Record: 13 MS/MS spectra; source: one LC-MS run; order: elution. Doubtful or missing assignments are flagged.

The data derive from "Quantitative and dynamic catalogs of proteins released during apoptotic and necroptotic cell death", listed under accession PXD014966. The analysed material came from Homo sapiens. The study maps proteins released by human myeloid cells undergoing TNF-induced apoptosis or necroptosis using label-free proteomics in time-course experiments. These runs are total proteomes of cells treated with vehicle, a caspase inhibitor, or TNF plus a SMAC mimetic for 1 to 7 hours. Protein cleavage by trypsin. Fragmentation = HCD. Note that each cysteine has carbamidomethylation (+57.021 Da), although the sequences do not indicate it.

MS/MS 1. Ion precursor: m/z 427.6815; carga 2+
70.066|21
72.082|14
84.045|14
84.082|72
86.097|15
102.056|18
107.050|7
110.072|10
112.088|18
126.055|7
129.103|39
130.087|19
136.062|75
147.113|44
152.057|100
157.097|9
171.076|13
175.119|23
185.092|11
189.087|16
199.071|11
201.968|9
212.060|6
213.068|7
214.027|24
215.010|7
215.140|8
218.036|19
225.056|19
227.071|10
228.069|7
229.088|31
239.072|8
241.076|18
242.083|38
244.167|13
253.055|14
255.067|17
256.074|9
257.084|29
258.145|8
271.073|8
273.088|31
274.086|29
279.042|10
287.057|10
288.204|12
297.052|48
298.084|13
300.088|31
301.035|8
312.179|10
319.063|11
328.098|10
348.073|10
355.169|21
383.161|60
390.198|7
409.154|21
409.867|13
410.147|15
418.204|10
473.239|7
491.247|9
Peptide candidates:
1. ESM[Oxidation]TNEK [highly likely, 90%]
Fragment annotation: 84.045 [imm(E-H2O)], 84.082 [imm(K-NH3)], 102.056 [a1], 129.103 [y1-H2O], 130.087 [y1-NH3], 147.113 [y1], 189.087 [a2], 199.071 [b2-H2O], 258.145 [y2-H2O], 390.198 [y3], 473.239 [y4-H2O], 491.247 [y4]

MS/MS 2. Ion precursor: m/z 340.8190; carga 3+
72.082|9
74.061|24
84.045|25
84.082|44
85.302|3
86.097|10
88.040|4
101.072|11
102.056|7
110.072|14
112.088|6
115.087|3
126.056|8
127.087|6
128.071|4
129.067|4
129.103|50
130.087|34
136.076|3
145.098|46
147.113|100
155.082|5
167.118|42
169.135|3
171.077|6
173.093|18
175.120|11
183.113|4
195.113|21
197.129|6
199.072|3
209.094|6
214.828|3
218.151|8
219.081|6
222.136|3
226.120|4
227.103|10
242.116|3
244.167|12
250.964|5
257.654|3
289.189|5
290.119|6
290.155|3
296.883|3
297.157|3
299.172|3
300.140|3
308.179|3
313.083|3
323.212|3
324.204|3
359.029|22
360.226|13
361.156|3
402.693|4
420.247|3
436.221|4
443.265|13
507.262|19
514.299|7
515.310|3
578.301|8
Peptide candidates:
1. ESSCHSSVK [more likely than not, 80%]
Fragment annotation: 72.082 [imm(V)], 74.061 [y1++], 84.045 [imm(E-H2O)], 84.082 [imm(K-NH3)], 102.056 [a1], 110.072 [imm(H)], 129.103 [y1-H2O], 130.087 [y1-NH3], 147.113 [y1], 199.072 [b2-H2O], 402.693 [y7++], 420.247 [y4]
Further peaks fit a co-eluting peptide: TAM[Oxidation]AAAK, 2+, precursor 340.18. Ions: 173.093 [b2], 218.151 [y2], 289.189 [y3], 360.226 [y4], 507.262 [y5], 578.301 [y6]

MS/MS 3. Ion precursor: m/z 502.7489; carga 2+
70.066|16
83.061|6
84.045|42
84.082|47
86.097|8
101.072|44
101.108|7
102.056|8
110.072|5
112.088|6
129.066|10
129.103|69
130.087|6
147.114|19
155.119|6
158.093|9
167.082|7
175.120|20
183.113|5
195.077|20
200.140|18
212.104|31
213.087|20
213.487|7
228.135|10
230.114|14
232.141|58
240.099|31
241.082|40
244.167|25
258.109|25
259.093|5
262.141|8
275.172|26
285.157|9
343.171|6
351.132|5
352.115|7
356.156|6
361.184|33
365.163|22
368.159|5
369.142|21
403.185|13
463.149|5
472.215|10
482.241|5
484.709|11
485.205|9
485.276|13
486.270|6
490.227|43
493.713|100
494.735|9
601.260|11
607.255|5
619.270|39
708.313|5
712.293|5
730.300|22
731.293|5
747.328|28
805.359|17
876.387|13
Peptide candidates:
1. KAPTTDEDK [highly likely, 90%]
Fragment annotation: 70.066 [imm(P)], 84.045 [imm(E-H2O)], 84.082 [imm(K-NH3)], 101.108 [a1], 102.056 [imm(E)], 129.103 [y1-H2O], 130.087 [y1-NH3], 147.114 [y1], 183.113 [b2-NH3], 200.140 [b2], 262.141 [y2], 403.185 [y7++], 607.255 [y5], 708.313 [y6], 805.359 [y7], 876.387 [y8]

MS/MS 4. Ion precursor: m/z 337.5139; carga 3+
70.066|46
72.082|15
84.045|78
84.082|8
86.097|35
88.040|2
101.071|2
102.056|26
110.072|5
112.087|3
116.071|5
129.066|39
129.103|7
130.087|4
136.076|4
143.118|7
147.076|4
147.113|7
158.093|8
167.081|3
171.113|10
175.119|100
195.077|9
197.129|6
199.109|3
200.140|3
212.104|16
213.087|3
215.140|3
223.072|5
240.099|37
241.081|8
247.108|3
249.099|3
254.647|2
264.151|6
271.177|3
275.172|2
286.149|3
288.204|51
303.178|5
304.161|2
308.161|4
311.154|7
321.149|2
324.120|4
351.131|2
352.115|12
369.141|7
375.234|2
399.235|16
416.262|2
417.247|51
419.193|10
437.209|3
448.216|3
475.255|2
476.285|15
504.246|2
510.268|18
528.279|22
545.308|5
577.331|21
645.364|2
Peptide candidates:
1. VEHAVAEGAK [highly likely, 90%]
Fragment annotation: 72.082 [imm(V)], 84.045 [imm(E-H2O)], 84.082 [imm(K-NH3)], 102.056 [imm(E)], 110.072 [imm(H)], 129.103 [y1-H2O], 130.087 [y1-NH3], 147.113 [y1], 200.140 [y2-H2O], 275.172 [y3], 304.161 [b6++], 437.209 [b4], 475.255 [y5], 645.364 [y7]

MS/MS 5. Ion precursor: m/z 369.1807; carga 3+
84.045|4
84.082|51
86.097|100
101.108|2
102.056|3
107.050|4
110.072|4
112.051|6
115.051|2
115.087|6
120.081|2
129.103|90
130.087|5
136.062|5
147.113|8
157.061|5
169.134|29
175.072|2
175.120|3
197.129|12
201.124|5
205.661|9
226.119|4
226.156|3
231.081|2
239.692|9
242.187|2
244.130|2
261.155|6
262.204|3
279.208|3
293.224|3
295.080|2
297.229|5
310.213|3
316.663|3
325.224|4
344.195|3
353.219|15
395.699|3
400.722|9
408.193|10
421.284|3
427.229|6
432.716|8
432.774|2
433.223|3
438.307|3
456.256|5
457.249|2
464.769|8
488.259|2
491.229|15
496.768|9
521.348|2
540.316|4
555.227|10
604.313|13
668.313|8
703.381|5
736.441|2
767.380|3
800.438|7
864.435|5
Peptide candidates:
1. SDIASHFSNK [highly likely, 90%]
Fragment annotation: 84.082 [imm(K-NH3)], 86.097 [imm(L/I)], 101.108 [imm(K)], 110.072 [imm(H)], 120.081 [imm(F)], 129.103 [y1-H2O], 130.087 [y1-NH3], 147.113 [y1], 175.072 [a2], 244.130 [y2-NH3], 261.155 [y2], 316.663 [y5++], 395.699 [y7++]
Further peaks fit a co-eluting peptide: IKPVLM[Oxidation]M[Oxidation]NK, 3+, precursor 369.21. Ions: 242.187 [b2], 408.193 [y3], 438.307 [b4], 555.227 [y4], 668.313 [y5], 767.380 [y6], 864.435 [y7]

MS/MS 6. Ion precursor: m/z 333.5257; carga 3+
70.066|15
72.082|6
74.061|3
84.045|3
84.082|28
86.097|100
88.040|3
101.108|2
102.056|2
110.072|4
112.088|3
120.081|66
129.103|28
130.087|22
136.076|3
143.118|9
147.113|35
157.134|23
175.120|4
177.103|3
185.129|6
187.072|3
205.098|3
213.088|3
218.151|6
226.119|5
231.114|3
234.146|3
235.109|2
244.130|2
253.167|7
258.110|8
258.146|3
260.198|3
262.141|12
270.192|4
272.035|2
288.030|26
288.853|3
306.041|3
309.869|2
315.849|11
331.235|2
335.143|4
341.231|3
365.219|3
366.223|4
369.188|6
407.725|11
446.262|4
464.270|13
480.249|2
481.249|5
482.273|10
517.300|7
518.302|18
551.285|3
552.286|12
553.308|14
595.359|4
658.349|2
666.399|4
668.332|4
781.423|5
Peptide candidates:
1. ALRPDLADK [almost certain, 99%]
Fragment annotation: 70.066 [imm(P)], 74.061 [y1++], 84.082 [imm(K-NH3)], 86.097 [imm(L/I)], 88.040 [imm(D)], 101.108 [imm(K)], 112.088 [imm(R-NH3)], 129.103 [y1-H2O], 130.087 [y1-NH3], 147.113 [y1], 157.134 [a2], 185.129 [b2], 187.072 [AD internal], 213.088 [PD internal], 244.130 [y2-H2O], 262.141 [y2], 270.192 [LR internal], 341.231 [b3], 369.188 [RPD internal], 407.725 [y7++], 446.262 [y4], 464.270 [y8++], 482.273 [LRPD internal], 553.308 [b5], 658.349 [y6], 666.399 [b6]

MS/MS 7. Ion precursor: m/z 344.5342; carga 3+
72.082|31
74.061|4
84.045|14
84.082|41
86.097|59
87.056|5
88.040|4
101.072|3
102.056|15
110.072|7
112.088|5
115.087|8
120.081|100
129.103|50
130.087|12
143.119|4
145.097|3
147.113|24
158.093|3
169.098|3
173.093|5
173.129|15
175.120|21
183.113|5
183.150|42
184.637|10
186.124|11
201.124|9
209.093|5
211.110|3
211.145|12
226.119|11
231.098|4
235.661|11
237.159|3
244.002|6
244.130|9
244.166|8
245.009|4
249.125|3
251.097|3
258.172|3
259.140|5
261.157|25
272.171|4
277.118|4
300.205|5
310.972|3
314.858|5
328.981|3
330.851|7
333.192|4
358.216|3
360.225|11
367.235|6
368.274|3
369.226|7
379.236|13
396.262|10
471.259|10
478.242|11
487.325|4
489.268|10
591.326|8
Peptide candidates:
1. GKPIFEVNK [almost certain, 99%]
Fragment annotation: 72.082 [imm(V)], 74.061 [y1++], 84.045 [imm(E-H2O)], 84.082 [imm(K-NH3)], 86.097 [imm(L/I)], 87.056 [imm(N)], 102.056 [imm(E)], 120.081 [imm(F)], 129.103 [y1-H2O], 130.087 [y1-NH3], 147.113 [y1], 169.098 [b2-NH3], 183.150 [PI-CO internal], 186.124 [b2], 211.145 [PI internal], 244.130 [y2-NH3], 249.125 [FE-CO internal], 261.157 [y2], 272.171 [b5++], 277.118 [FE internal], 358.216 [PIF internal], 360.225 [y3], 379.236 [b4-NH3], 396.262 [b4], 471.259 [y4-H2O], 489.268 [y4]

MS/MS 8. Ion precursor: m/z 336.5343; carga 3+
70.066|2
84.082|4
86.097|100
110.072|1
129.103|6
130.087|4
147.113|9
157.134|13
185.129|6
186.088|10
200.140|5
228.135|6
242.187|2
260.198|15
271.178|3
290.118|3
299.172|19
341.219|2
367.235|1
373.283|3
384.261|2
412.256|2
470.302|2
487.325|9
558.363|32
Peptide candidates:
1. LTHELPGIK [highly likely, 90%]
Fragment annotation: 70.066 [imm(P)], 84.082 [imm(K-NH3)], 86.097 [imm(L/I)], 110.072 [imm(H)], 129.103 [y1-H2O], 130.087 [y1-NH3], 147.113 [y1], 242.187 [y2-H2O], 260.198 [y2]

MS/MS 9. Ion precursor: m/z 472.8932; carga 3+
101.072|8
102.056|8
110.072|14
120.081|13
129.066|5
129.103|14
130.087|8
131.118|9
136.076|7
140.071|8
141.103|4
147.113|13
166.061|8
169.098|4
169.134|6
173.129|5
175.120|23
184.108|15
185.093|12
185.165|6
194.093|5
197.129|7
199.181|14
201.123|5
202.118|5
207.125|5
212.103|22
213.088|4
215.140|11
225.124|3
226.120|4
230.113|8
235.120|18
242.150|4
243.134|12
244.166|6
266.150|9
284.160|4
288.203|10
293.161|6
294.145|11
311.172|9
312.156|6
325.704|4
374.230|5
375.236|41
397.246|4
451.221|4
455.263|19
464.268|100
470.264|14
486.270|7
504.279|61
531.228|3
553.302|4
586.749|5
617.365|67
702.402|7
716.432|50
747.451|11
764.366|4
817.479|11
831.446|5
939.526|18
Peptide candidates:
1. LLECHFM[Oxidation]PPEK [highly likely, 90%]
Fragment annotation: 102.056 [imm(E)], 110.072 [imm(H)], 120.081 [imm(F)], 129.103 [y1-H2O], 130.087 [y1-NH3], 147.113 [y1], 199.181 [a2], 451.221 [y7++], 470.264 [y4], 531.228 [y8++], 553.302 [y5-CH4SO], 586.749 [y9-H2O++], 764.366 [y6]

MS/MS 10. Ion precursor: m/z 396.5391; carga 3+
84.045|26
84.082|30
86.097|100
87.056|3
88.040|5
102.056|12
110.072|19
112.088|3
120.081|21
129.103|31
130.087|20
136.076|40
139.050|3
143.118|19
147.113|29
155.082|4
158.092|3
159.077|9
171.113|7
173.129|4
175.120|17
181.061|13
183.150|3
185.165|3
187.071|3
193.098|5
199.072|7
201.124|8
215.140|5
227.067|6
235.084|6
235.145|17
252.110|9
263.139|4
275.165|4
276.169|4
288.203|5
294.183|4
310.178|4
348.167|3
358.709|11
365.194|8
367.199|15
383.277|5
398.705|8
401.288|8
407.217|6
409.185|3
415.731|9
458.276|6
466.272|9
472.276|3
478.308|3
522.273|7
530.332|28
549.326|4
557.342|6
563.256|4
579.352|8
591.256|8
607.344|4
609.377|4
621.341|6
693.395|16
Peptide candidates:
1. EDLNHLVGYK [almost certain, 99%]
Fragment annotation: 84.045 [imm(E-H2O)], 84.082 [imm(K-NH3)], 86.097 [imm(L/I)], 87.056 [imm(N)], 88.040 [imm(D)], 102.056 [a1], 110.072 [imm(H)], 129.103 [y1-H2O], 130.087 [y1-NH3], 136.076 [imm(Y)], 147.113 [y1], 227.067 [b2-H2O], 252.110 [NH internal], 310.178 [y2], 358.709 [y6++], 365.194 [LNH internal], 367.199 [y3], 407.217 [y7-NH3++], 415.731 [y7++], 466.272 [y4], 472.276 [y8++], 579.352 [y5], 591.256 [b5-H2O]

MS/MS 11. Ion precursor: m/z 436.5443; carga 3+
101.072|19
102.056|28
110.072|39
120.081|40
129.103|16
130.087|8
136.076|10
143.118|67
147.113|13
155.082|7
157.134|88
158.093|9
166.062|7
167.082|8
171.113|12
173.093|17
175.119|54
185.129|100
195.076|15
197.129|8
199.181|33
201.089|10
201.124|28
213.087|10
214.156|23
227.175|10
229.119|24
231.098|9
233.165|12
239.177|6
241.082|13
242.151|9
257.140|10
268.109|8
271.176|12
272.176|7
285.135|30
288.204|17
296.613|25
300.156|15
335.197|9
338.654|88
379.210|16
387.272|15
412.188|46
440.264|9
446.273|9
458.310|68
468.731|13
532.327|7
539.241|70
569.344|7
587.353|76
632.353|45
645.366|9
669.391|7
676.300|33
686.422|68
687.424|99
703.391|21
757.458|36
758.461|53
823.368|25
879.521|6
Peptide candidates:
1. EELIFHCGFR [almost certain, 99%]
Fragment annotation: 102.056 [a1], 110.072 [imm(H)], 120.081 [imm(F)], 158.093 [y1-NH3], 175.119 [y1], 231.098 [a2], 241.082 [b2-H2O], 338.654 [y5++], 379.210 [y3], 412.188 [y6++], 468.731 [y7++], 539.241 [y4], 676.300 [y5], 823.368 [y6]

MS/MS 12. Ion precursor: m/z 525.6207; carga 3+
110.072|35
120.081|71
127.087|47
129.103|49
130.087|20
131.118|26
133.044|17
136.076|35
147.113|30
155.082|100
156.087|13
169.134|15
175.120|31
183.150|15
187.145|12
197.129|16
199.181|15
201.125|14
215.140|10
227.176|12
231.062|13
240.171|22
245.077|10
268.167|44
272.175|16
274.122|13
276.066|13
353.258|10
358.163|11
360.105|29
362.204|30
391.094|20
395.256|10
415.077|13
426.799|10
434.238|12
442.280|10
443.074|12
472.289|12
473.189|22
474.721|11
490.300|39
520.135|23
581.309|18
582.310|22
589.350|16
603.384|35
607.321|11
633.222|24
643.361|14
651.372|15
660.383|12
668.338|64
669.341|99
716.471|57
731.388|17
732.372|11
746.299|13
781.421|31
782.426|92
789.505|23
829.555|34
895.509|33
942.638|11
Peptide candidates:
1. ICDDELILIKNTK [almost certain, 99%]
Fragment annotation: 129.103 [y1-H2O], 130.087 [y1-NH3], 133.044 [imm(C(cam))], 147.113 [y1], 274.122 [b2], 358.163 [DEL internal], 360.105 [DDE internal], 362.204 [y3], 391.094 [CDD internal], 472.289 [y4-H2O], 473.189 [DDEL internal], 490.300 [y4], 520.135 [CDDE internal], 603.384 [y5], 607.321 [b10++], 633.222 [b5], 651.372 [y11++], 716.471 [y6], 731.388 [y12++], 746.299 [b6], 829.555 [y7], 942.638 [y8]
Further peaks fit a co-eluting peptide: GPILSFASTR, 2+, precursor 524.79. Ions: 155.082 [b2], 175.120 [y1], 268.167 [b3], 434.238 [y4], 581.309 [y5], 668.338 [y6], 781.421 [y7]

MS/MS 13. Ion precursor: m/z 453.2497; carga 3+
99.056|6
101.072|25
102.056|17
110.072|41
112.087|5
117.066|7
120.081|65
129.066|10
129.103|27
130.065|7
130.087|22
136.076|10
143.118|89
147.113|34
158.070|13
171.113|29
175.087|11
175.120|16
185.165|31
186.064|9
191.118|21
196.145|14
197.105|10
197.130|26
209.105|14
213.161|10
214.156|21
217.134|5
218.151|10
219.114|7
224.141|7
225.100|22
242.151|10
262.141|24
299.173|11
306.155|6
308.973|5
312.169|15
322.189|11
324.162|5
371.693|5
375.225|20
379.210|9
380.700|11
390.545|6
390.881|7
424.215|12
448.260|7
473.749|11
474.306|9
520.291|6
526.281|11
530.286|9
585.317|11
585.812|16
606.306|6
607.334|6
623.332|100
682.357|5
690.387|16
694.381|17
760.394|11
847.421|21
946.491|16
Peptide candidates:
1. AVQIVSHPFFGR [almost certain, 99%]
Fragment annotation: 101.072 [imm(Q)], 110.072 [imm(H)], 112.087 [imm(R-NH3)], 120.081 [imm(F)], 143.118 [a2], 171.113 [b2], 175.120 [y1], 185.165 [IV-CO internal], 197.105 [SH-CO internal], 213.161 [IV internal], 214.156 [QI-CO internal], 225.100 [SH internal], 242.151 [QI internal], 299.173 [b3], 312.169 [y5++], 379.210 [y3], 380.700 [y6++], 424.215 [y7++], 473.749 [y8++], 526.281 [y4], 530.286 [y9++], 585.317 [y10-H2O++], 585.812 [y10-NH3++], 606.306 [y5-NH3], 623.332 [y5], 760.394 [y6], 847.421 [y7], 946.491 [y8]